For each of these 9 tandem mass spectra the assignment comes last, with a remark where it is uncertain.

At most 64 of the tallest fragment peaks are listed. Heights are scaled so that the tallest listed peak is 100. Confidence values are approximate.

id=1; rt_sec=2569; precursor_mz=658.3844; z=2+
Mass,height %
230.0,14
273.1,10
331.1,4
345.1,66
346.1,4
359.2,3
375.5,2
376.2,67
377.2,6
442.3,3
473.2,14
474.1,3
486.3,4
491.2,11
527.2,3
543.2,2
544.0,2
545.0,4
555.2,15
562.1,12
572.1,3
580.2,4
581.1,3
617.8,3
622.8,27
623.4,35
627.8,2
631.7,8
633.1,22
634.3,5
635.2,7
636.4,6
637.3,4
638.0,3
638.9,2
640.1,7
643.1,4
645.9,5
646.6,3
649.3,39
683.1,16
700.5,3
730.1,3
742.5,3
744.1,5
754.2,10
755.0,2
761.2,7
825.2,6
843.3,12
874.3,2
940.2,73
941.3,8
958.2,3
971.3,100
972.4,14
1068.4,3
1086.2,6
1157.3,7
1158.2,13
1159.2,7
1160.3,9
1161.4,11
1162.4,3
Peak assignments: 376.2 [y1]; 491.2 [y2]; 562.1 [y3]; 633.1 [y4]; 761.2 [y5]; 874.3 [y6]; 971.3 [y7]; 486.3 [y7++]; 345.1 [b1]; 555.2 [b3]; 683.1 [b4]; 754.2 [b5]; 825.2 [b6]; 940.2 [b7]; 473.2 [y2-H2O]; 744.1 [y5-NH3]; 527.2 [a3]; 649.3 [precursor-H2O++]; 377.2 [y1 13C]; 941.3 [b7 13C]; 972.4 [y7 13C]
Candidates, best first:
  (+229.16)-DPLQAADK(+229.16) | confident, 99%
Modifications: a TMT 6/10/11-plex tag on the N-terminus and a TMT 6/10/11-plex tag on K8
Elemental formula: C52[13C]8H100N12[15N]2O18
Cleavages seen: 7 of 7
Residues whose order the peaks leave open: none

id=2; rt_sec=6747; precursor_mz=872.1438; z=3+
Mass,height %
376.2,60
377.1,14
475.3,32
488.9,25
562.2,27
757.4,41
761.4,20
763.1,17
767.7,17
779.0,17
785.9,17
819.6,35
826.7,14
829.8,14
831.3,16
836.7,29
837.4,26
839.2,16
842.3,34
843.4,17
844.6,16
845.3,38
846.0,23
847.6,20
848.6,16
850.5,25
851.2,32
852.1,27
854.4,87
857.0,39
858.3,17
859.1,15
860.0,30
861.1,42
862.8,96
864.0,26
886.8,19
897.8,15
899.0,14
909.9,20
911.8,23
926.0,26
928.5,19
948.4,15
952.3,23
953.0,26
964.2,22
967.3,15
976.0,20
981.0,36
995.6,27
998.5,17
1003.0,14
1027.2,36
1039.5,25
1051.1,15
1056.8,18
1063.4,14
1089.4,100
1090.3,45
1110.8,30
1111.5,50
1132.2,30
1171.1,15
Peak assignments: 376.2 [y1]; 475.3 [y2]; 562.2 [y3]; 1039.5 [y7]; 1089.4 [b8]; 845.3 [b14++]; 1027.2 [b17++]; 1110.8 [y8 or b19-H2O++]; 377.1 [y1 13C]; 1090.3 [b8 13C]
Candidates, best first:
  (+229.16)-TGAQYILLPC(+57.02)ASALC(+57.02)GFSVK(+229.16) | fairly confident, 90%
Modifications: a TMT 6/10/11-plex tag on the N-terminus, carbamidomethylation on C10, carbamidomethylation on C15 and a TMT 6/10/11-plex tag on K20
Elemental formula: C112[13C]8H194N26[15N]2O32S2
Cleavages seen: 6 of 19
Residues whose order the peaks leave open: T1-L8, P9-A13, C15-F17

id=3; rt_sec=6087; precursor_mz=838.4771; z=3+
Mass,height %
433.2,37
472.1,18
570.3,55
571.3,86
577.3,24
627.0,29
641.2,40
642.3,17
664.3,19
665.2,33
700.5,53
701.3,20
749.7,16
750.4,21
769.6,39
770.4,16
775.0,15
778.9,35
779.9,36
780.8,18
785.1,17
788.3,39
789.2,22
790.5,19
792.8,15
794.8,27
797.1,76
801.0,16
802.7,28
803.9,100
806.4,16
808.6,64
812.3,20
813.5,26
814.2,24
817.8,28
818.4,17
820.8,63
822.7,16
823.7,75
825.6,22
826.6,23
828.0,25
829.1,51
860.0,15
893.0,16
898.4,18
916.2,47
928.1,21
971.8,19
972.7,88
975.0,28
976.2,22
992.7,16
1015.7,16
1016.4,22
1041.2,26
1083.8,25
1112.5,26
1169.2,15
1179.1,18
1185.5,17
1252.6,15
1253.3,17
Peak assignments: 433.2 [y2]; 570.3 [y3]; 641.2 [y4]; 788.3 [y5]; 778.9 [y13++]; 571.3 [b3]; 1252.6 [b10]; 627.0 [b10++]; 700.5 [b11++]; 749.7 [b12++]; 972.7 [b17++]; 1041.2 [b18++]; 898.4 [y7-H2O]; 928.1 [b16-H2O++]; 642.3 [y4 13C]; 789.2 [y5 13C]
Candidates, best first:
  (+229.16)-ELVPSSDPVVFVVGAFAHGK(+229.16) | confident, 99%
Modifications: a TMT 6/10/11-plex tag on the N-terminus and a TMT 6/10/11-plex tag on K20
Elemental formula: C112[13C]8H187N25[15N]2O31
Cleavages seen: 9 of 19
Residues whose order the peaks leave open: E1-V3, P4-D7, P8-V10, V13-A15, G19-K20

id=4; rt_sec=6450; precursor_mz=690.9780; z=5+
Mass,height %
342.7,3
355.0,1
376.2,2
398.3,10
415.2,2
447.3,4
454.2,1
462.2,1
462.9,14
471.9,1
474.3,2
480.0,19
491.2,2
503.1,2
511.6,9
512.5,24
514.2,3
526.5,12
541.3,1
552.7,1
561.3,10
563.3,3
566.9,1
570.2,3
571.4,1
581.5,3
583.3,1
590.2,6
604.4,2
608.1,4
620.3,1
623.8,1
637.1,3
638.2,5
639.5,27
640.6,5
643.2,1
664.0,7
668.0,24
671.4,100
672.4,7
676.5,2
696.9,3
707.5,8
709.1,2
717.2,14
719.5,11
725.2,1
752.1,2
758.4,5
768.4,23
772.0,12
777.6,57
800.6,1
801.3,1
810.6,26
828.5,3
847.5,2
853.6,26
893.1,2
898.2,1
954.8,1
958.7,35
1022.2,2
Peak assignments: 526.5 [y7++]; 664.0 [y9++]; 707.5 [y10++]; 828.5 [y12++]; 958.7 [y14++]; 639.5 [y14+++]; 777.6 [y16+++]; 810.6 [y17+++]; 853.6 [y18+++]; 561.3 [b8++]; 570.2 [b4-H3PO4]; 462.9 [b7-H3PO4++]; 719.5 [b10-H3PO4++]; 768.4 [b10++ or b11-H3PO4++]; 671.4 [precursor-H3PO4^5]; 571.4 [b4-H3PO4 13C]
Candidates, best first:
  (+229.16)-LSAS(+79.97)PQEVGK(+229.16)PYLESFQPNLHITK(+229.16) | leaning, 65%
  (+229.16)-LS(+79.97)ASPQEVGK(+229.16)PYLESFQPNLHITK(+229.16) | doubtful, 30%
The doubt is over which residue is modified.

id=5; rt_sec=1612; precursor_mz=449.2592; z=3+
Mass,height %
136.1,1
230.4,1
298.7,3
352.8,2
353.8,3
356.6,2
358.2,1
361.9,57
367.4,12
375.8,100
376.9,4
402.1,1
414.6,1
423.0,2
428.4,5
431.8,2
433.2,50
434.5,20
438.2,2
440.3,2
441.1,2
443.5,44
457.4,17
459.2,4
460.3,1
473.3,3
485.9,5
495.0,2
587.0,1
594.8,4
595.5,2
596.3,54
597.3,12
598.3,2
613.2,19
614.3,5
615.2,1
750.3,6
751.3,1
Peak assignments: 433.2 [y2]; 596.3 [y3]; 367.4 [y4++]; 459.2 [b2]; 613.2 [b4]; 750.3 [b5]; 375.8 [b5++]; 457.4 [b6++]; 443.5 [precursor-H2O+++]; 460.3 [b2 13C]; 597.3 [y3 13C]; 614.3 [b4 13C]; 751.3 [b5 13C]
Candidates, best first:
  (+229.16)-QTPGHYGK(+229.16) | confident, 99%
Modifications: a TMT 6/10/11-plex tag on the N-terminus and a TMT 6/10/11-plex tag on K8
Elemental formula: C55[13C]8H98N14[15N]2O16
Cleavages seen: 4 of 7
Residues whose order the peaks leave open: Q1-T2, P3-G4, G7-K8

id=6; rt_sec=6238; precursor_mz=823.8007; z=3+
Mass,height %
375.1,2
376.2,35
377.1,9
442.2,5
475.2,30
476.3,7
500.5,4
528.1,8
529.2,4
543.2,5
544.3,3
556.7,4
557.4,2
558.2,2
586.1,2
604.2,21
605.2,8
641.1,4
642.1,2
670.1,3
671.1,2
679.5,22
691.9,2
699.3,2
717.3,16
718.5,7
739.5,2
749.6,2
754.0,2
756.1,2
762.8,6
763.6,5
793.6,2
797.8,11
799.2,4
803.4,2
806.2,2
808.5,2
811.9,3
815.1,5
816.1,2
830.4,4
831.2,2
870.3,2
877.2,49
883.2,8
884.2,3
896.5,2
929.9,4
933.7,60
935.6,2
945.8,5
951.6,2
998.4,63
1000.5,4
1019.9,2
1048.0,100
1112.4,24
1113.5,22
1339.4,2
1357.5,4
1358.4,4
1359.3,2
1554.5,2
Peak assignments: 376.2 [y1]; 475.2 [y2]; 604.2 [y3]; 717.3 [y4]; 830.4 [y5]; 679.5 [y9++]; 442.2 [b2]; 543.2 [b3]; 1112.4 [b8]; 556.7 [b8++]; 762.8 [b11++]; 877.2 [b13++]; 933.7 [b14++]; 998.4 [b15++]; 1048.0 [b16++]; 699.3 [y4-H2O]; 377.1 [y1 13C]; 476.3 [y2 13C]; 718.5 [y4 13C]; 831.2 [y5 13C]
Candidates, best first:
  (+229.16)-LVTPTEELPEWDIIEVK(+229.16) | confident, 99%
Modifications: a TMT 6/10/11-plex tag on the N-terminus and a TMT 6/10/11-plex tag on K17
Elemental formula: C109[13C]8H187N21[15N]2O34
Cleavages seen: 9 of 16
Residues whose order the peaks leave open: L1-V2, P4-L8, P9-W11

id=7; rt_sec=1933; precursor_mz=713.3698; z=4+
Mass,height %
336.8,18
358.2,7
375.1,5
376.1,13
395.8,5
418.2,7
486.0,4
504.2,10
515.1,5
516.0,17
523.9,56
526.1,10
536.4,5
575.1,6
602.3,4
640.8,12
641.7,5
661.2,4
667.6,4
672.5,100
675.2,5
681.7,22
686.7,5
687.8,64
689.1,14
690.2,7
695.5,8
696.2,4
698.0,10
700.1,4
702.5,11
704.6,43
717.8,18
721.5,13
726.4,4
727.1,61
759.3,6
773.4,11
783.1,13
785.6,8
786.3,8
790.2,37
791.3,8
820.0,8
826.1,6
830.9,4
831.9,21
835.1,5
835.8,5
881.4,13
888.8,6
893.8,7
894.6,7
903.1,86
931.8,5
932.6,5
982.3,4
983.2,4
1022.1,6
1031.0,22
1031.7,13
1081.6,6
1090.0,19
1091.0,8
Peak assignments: 376.1 [y1]; 504.2 [y2]; 575.1 [y3]; 336.8 [y4++]; 523.9 [y7++]; 640.8 [y9++]; 704.6 [y10++]; 773.4 [y11++]; 516.0 [y11+++]; 830.9 [y12++]; 881.4 [y13++]; 931.8 [y14++]; 982.3 [y15++]; 1031.0 [y16++]; 687.8 [y16+++]; 831.9 [y20+++]; 526.1 [b3]; 689.1 [b4]; 790.2 [b5]; 786.3 [b12++]; 903.1 [b14++]; 1090.0 [b17++]; 727.1 [b17+++]; 783.1 [b19+++]; 672.5 [y4 or b16+++]; 690.2 [b4 13C]; 791.3 [b5 13C]
Candidates, best first:
  (+229.16)-QPAYTPTTTDHQPHPNYPAQK(+229.16) | confident, 99%
Modifications: a TMT 6/10/11-plex tag on the N-terminus and a TMT 6/10/11-plex tag on K21
Elemental formula: C122[13C]8H194N32[15N]2O38
Cleavages seen: 16 of 20
Residues whose order the peaks leave open: P2-A3, P13-H14, P15-Y17

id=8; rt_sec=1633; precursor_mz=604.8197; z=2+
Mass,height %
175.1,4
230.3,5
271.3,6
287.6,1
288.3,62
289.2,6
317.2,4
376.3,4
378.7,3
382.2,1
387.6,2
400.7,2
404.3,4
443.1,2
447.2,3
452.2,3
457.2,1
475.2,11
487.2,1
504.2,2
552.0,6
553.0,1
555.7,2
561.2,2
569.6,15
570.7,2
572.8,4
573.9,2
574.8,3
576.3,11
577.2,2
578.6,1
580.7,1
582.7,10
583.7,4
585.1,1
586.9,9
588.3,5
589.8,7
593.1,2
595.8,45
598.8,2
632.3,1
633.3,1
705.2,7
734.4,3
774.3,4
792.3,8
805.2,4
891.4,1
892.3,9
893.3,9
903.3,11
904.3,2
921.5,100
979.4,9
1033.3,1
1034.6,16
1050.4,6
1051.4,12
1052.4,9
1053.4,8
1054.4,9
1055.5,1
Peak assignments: 175.1 [y1]; 288.3 [y2]; 734.4 [y6]; 805.2 [y7]; 892.3 [y8]; 317.2 [b1]; 404.3 [b2]; 475.2 [b3]; 705.2 [b5]; 792.3 [b6]; 921.5 [b7]; 1034.6 [b8]; 271.3 [y2-NH3]; 588.3 [y5-NH3]; 774.3 [b6-H2O]; 903.3 [b7-H2O]; 376.3 [a2]; 447.2 [a3]; 576.3 [a4]; 893.3 [a7]; 595.8 [precursor-H2O++]; 904.3 [b7-H2O 13C]
Candidates, best first:
  (+229.16)-SSAETSELR | confident, 98%
Modifications: a TMT 6/10/11-plex tag on the N-terminus
Elemental formula: C46[13C]4H86N13[15N]O20
Cleavages seen: 7 of 8
Residues whose order the peaks leave open: E4-T5

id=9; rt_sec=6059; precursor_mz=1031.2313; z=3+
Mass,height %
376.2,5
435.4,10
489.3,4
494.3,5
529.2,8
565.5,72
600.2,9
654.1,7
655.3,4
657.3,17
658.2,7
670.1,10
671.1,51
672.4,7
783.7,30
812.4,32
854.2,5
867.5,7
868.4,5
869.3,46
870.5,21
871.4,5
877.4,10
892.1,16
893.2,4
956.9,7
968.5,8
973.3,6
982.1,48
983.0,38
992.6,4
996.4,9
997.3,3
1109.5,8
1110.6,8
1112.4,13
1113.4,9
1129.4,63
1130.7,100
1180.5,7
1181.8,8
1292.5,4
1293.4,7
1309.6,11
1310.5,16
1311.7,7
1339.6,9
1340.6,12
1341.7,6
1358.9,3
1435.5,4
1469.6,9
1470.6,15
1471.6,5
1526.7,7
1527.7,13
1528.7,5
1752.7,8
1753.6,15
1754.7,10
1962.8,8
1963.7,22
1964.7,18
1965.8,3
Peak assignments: 376.2 [y1]; 489.3 [y2]; 657.3 [y4]; 869.3 [y6]; 435.4 [y6++]; 1129.4 [y8]; 565.5 [y8++]; 1339.6 [y10]; 670.1 [y10++]; 783.7 [y12++]; 892.1 [y14++]; 529.2 [b3]; 600.2 [b4]; 671.1 [b5]; 867.5 [b7]; 996.4 [b8]; 1109.5 [b9]; 1180.5 [b10]; 1309.6 [b11]; 1469.6 [b12]; 1526.7 [b13]; 1752.7 [b15]; 877.4 [b15++]; 1962.8 [b17]; 982.1 [b17++]; 968.5 [a8]; 812.4 [b14++ or y13++]; 1112.4 [y8-NH3 or b19++]; 658.2 [y4 13C]; 870.5 [y6 13C]; 997.3 [b8 13C]
Candidates, best first:
  (+229.16)-SLVAAPVEIAEC(+57.02)GPEPIPYPDPALK(+229.16) | confident, 99%
Modifications: a TMT 6/10/11-plex tag on the N-terminus, carbamidomethylation on C12 and a TMT 6/10/11-plex tag on K25
Elemental formula: C136[13C]8H229N29[15N]2O41S
Cleavages seen: 16 of 24
Residues whose order the peaks leave open: S1-V3, P6-V7, P14-E15, P16-I17, P18-Y19, P20-D21, P22-A23

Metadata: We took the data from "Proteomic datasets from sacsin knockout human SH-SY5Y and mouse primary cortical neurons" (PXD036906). The sample under study is from Mus musculus. The digesting enzyme was trypsin. Fragment ions were generated by CID. Low-resolution MS/MS; allow 0.5 m/z on fragment masses.